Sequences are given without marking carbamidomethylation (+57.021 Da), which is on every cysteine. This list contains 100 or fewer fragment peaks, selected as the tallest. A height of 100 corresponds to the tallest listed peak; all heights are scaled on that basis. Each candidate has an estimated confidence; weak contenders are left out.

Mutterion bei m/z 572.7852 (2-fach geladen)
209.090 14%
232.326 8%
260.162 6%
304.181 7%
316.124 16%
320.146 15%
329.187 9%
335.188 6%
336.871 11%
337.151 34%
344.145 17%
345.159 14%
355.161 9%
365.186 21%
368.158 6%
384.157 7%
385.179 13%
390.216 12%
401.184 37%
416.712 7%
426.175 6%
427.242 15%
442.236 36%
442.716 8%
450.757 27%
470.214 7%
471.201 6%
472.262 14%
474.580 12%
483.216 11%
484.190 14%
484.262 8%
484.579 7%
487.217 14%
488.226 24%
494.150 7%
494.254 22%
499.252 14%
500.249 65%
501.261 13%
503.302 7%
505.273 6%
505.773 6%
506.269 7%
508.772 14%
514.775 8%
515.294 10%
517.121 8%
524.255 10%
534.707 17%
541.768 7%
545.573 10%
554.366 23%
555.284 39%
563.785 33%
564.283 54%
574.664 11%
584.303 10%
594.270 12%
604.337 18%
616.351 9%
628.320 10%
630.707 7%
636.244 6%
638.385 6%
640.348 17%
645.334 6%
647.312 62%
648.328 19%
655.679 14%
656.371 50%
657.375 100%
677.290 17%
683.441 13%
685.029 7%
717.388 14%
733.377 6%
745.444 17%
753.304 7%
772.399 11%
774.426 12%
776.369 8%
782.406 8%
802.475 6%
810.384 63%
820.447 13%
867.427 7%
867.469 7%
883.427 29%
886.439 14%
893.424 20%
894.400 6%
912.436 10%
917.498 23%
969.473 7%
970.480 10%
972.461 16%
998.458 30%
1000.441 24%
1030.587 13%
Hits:
#1 REDVFYTSK [98%]
Calculated monoisotopic mass: 1143.5560 Da | Mass error: -0.2 ppm | Share of listed intensity explained: 26% | Bonds covered: 5 of 8 | Order not shown by the fragments: R1-D3, T7-S8
Peak assignments: y3 335.188, internal-EDV 344.145, b3-NH3 384.157, b3 401.184, b4-NH3 483.216, b4 500.249, precursor-H2O^2 563.785, precursor-NH3^2 564.283, y5 645.334, b5 647.312, b6 810.384, b7-H2O 893.424, b7-NH3 894.400, b8 998.458

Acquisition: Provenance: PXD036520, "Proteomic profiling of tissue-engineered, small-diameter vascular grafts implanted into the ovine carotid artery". Material from Ovis aries was analysed. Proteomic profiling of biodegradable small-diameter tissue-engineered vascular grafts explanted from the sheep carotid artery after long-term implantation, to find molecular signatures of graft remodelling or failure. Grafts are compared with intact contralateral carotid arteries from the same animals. The digest was prepared with trypsin. The instrument was timsTOF Pro.